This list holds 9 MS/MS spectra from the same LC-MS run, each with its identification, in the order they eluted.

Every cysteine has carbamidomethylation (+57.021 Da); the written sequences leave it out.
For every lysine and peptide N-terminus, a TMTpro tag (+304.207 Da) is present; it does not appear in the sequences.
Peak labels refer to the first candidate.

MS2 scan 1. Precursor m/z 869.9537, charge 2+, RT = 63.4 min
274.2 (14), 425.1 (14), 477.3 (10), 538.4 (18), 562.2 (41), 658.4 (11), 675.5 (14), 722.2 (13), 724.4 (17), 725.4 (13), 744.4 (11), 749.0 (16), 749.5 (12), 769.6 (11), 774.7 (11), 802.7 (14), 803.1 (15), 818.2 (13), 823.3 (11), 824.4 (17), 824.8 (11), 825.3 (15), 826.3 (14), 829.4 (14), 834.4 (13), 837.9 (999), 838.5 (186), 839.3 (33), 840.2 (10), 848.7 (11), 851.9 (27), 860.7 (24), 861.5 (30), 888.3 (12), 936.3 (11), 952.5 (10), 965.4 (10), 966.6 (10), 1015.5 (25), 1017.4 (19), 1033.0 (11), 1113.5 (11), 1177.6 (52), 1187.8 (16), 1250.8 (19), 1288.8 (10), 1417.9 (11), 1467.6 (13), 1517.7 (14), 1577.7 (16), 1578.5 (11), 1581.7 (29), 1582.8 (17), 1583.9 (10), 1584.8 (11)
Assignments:
y(10)	1177.6
b(3)	562.2
Plausible peptides:
* AADLVNEGLTEM(ox)R (90%)
PTMs: oxidation on M12 | Mass error: +2.1 ppm | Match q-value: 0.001

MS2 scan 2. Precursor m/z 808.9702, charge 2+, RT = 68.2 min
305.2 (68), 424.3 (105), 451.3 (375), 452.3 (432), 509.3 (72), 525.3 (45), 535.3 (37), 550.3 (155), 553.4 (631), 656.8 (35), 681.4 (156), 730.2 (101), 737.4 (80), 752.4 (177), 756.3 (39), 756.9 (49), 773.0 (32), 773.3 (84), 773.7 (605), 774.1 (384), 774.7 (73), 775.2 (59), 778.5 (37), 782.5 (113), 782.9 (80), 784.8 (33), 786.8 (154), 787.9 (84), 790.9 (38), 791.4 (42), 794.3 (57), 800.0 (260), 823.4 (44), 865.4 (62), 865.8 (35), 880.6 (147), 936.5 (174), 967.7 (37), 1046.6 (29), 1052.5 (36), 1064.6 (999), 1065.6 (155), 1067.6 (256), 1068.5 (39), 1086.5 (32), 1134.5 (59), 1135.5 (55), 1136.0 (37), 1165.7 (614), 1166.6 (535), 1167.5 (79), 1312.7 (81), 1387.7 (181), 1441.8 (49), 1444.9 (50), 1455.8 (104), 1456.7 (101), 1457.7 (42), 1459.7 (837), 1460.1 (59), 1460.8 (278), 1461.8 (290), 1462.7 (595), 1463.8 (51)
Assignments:
y(1)	451.3
y(2)	550.3
y(3)	681.4
y(4)	752.4
y(5)	823.4
y(6)	880.6
y(7)	967.7
y(8)	1064.6
y(9)	1165.7
b(1)	452.3
b(2)	553.4
b(4)	737.4
b(5)	794.3
b(6)	865.4
b(7)	936.5
b(8)	1067.6
y(8)-H2O	1046.6
b(2)-H2O	535.3
a(1)	424.3
a(2)	525.3
parent-H2O++	800.0
y(8) 13C	1065.6
b(8) 13C	1068.5
Plausible peptides:
* FTPSGAAMVK (99%)
PTMs: only the fixed ones | Mass error: +0.3 ppm | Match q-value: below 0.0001

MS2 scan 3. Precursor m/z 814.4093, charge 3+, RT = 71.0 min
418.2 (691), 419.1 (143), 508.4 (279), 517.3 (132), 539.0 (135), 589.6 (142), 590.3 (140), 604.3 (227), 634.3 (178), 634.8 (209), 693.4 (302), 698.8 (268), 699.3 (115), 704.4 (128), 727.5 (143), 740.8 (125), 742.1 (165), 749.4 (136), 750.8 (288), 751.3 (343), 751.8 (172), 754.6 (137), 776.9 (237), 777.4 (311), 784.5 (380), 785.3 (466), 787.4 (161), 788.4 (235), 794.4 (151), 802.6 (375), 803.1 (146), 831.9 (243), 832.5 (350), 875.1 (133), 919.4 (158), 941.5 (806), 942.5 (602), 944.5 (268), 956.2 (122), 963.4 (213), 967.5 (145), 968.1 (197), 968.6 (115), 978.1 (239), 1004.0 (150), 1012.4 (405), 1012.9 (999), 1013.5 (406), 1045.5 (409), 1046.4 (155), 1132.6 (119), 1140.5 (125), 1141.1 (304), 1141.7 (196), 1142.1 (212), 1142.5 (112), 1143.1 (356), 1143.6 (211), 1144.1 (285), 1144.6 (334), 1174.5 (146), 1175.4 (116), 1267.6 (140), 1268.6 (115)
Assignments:
y(3)	418.2
y(4)	517.3
y(6)	727.5
y(7)	784.5
y(8)	944.5
y(9)	1045.5
y(10)	1174.5
y(14)++	751.3
y(16)++	875.1
b(3)	693.4
b(4)	794.4
b(5)	941.5
b(9)	1267.6
b(9)++	634.8
b(10)++	698.8
b(11)++	749.4
b(16)++	1012.9
y(3) 13C	419.1
b(5) 13C	942.5
y(9) 13C	1046.4
y(10) 13C	1175.4
b(9) 13C	1268.6
Plausible peptides:
* QFLTM(ox)PTGAETCGPLVQDR (99%)
PTMs: oxidation on M5 | Mass error: +0.4 ppm | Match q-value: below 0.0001

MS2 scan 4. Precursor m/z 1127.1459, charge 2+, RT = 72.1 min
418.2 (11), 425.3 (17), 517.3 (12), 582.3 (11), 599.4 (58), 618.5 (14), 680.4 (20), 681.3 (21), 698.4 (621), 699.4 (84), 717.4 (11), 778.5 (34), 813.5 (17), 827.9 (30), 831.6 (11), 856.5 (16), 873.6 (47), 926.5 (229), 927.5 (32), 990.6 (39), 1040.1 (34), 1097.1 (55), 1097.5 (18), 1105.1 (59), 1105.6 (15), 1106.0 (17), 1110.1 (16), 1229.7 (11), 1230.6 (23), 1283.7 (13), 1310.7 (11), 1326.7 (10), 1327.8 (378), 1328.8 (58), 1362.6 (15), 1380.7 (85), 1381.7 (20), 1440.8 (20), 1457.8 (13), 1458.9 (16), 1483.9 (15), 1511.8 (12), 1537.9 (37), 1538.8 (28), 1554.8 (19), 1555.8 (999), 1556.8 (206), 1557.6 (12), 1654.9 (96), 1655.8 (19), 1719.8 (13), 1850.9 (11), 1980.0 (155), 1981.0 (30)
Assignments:
y(5)	599.4
y(6)	698.4
y(8)	926.5
y(13)	1380.7
b(2)	517.3
b(4)	717.4
b(5)	873.6
b(10)	1327.8
b(11)	1440.8
b(12)	1555.8
b(12)++	778.5
b(13)	1654.9
b(13)++	827.9
b(16)	1980.0
b(16)++	990.6
b(17)++	1040.1
y(6)-H2O	680.4
y(6)-NH3	681.3
y(13)-H2O	1362.6
b(5)-NH3	856.5
b(12)-H2O	1537.9
y(8) 13C	927.5
b(10) 13C	1328.8
y(13) 13C	1381.7
b(12) 13C	1556.8
b(13) 13C	1655.8
b(16) 13C	1981.0
Plausible peptides:
* LVTVRPGGQDIDVPVEVR (99%)
PTMs: only the fixed ones | Mass error: -1.8 ppm | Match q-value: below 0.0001

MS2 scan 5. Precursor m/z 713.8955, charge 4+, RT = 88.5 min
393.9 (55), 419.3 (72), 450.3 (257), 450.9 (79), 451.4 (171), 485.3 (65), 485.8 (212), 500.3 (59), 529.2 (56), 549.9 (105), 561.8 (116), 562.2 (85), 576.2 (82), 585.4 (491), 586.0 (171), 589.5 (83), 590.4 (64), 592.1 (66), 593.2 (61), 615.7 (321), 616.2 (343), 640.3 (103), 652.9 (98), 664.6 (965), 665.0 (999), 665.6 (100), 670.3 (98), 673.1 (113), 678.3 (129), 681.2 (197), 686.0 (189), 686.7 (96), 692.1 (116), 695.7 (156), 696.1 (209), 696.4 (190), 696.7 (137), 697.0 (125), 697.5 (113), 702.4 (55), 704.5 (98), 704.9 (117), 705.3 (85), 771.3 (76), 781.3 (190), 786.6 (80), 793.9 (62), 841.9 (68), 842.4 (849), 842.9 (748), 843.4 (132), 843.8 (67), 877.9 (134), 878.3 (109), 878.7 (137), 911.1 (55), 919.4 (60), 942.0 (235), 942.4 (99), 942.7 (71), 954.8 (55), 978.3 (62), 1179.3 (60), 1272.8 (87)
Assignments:
y(3)	419.3
y(8)++	592.1
y(11)++	793.9
y(12)++	842.4
y(12)+++	562.2
y(13)++	877.9
y(14)++	942.0
b(5)	786.6
b(2)-H2O	485.3
Plausible peptides:
* VVPSVLAQAPIMCGGCGKPFR (90%)
PTMs: only the fixed ones | Mass error: +0.3 ppm | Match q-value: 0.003

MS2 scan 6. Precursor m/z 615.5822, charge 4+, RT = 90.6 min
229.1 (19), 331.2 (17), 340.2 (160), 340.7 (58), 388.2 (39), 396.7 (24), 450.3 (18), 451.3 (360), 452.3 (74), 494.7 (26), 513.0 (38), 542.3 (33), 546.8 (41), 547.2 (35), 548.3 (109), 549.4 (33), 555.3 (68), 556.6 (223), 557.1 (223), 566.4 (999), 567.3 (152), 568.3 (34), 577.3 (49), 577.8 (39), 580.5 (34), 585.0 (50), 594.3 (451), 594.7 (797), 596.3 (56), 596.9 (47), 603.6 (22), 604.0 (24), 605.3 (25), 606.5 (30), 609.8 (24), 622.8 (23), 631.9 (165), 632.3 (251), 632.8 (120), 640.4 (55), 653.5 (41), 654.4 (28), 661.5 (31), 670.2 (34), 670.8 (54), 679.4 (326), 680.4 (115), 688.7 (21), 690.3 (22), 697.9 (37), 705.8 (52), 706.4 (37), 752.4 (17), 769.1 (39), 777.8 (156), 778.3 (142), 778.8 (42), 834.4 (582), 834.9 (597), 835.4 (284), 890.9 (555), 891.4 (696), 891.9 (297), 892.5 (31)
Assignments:
y(1)	451.3
y(2)	566.4
y(3)	679.4
y(3)++	340.2
y(9)++	632.3
b(2)	596.3
b(8)++	705.8
b(10)++	777.8
b(11)++	834.9
b(12)++	891.4
y(2)-H2O	548.3
y(3)-H2O	661.5
y(1) 13C	452.3
y(2) 13C	567.3
y(3) 13C	680.4
Plausible peptides:
* MCWHYNTLSGLILDK (99%)
PTMs: only the fixed ones | Mass error: -0.0 ppm | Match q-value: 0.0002

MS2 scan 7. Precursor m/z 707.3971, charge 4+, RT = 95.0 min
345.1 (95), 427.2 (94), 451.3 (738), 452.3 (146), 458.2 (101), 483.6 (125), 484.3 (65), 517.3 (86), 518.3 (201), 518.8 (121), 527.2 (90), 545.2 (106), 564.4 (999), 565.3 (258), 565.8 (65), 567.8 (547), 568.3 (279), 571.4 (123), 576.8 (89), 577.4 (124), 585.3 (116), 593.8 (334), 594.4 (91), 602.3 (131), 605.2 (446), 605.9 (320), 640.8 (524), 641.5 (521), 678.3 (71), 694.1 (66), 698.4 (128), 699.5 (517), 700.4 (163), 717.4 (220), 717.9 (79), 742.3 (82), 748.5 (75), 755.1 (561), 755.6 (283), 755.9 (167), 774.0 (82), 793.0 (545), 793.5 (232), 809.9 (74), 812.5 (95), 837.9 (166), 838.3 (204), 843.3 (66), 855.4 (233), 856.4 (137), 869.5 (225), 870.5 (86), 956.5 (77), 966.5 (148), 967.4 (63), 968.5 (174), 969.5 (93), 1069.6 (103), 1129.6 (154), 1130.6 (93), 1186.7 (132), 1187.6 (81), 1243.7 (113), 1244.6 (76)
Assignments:
y(1)	451.3
y(2)	564.4
y(4)	748.5
y(11)++	774.0
y(12)++	809.9
y(13)++	838.3
b(5) or b(15)++	966.5
y(1) 13C	452.3
y(2) 13C	565.3
Plausible peptides:
* AQYWLSVGAQPTEPVM(ox)AILK (90%)
PTMs: oxidation on M16 | Mass error: -1.9 ppm | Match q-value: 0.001

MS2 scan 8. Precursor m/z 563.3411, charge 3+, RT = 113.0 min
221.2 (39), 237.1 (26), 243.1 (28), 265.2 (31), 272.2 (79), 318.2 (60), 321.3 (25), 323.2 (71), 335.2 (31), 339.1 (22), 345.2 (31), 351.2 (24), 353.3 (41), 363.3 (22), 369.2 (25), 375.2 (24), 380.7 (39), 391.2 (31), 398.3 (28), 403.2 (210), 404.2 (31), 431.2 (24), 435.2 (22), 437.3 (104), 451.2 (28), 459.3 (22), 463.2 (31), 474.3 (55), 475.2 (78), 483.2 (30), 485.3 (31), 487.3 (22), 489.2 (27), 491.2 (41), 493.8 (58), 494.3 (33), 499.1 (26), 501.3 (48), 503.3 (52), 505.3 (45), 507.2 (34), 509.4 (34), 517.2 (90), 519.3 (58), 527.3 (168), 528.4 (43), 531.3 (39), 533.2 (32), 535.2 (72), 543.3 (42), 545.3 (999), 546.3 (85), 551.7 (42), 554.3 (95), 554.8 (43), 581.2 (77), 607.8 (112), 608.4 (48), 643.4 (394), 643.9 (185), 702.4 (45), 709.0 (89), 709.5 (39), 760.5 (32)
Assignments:
y(2)	272.2
y(3)	403.2
y(4)	474.3
y(6)	702.4
b(5)	760.5
b(6)++	437.3
b(9)++	607.8
b(10)++	643.4
b(11)++	709.0
y(3) 13C	404.2
Plausible peptides:
* TAVLALLDLAMPR (90%)
PTMs: only the fixed ones | Mass error: -0.7 ppm | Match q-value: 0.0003

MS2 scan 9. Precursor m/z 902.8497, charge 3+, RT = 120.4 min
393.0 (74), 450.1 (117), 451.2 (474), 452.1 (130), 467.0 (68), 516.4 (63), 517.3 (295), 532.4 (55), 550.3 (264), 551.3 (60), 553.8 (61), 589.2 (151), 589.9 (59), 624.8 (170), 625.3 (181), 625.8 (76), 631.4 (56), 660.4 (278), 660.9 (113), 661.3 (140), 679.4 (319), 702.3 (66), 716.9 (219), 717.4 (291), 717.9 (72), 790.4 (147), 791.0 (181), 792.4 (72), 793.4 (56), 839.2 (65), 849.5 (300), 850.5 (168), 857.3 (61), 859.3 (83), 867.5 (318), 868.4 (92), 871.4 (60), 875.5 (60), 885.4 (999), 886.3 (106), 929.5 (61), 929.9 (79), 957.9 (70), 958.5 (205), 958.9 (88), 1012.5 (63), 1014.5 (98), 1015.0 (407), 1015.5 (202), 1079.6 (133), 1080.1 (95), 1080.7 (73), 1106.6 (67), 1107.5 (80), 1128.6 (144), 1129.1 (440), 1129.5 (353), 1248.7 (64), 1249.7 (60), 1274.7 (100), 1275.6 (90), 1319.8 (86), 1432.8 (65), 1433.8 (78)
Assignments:
y(1)	451.2
y(2)	550.3
y(3)	679.4
y(4)	792.4
y(6)	1012.5
y(8)	1274.7
b(3)	631.4
b(8)	1106.6
b(10)	1248.7
b(10)++	625.3
b(11)	1319.8
b(11)++	660.4
b(12)	1432.8
b(12)++	717.4
b(13)++	790.4
b(16)++	958.5
b(17)++	1015.0
b(19)++	1129.1
y(5) or b(5)	849.5
y(1) 13C	452.1
y(2) 13C	551.3
b(10) 13C	1249.7
y(8) 13C	1275.6
Plausible peptides:
* NIVAFTGVAAALFDYGIEVK (99%)
PTMs: only the fixed ones | Mass error: -0.6 ppm | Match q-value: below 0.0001

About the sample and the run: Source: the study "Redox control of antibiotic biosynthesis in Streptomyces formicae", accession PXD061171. Species: Streptomyces formicae. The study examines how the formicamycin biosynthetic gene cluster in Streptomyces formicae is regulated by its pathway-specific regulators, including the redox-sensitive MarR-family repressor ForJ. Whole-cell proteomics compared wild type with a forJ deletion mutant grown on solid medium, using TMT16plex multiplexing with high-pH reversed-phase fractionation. Conditions of this sample: material: whole-cell biomass; medium: SFM agar; time: 5 days growth. Cleaved with trypsin. Fragment spectra were generated by CID and measured on Orbitrap Eclipse. The fragment scans are low resolution (about ±0.5 m/z).